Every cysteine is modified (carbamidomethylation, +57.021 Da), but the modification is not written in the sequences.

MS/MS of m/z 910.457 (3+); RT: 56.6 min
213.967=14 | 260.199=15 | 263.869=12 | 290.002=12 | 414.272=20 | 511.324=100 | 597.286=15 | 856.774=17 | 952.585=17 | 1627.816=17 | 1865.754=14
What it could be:
1. YPTDKEQNSNEEDKVQLTVPPGIK (prob. 0.60)
Ion assignments: 260.199 y2, 414.272 y4, 511.324 y5, 952.585 y9

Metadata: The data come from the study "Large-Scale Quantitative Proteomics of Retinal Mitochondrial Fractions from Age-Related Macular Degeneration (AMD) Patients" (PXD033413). organism=Homo sapiens. The sample: material: retinal pigment epithelium, organelle-enriched fraction; clinical group: no AMD (Minnesota Grading System stage 1). The proteins had been digested by trypsin. Spectra from Orbitrap Fusion Lumos.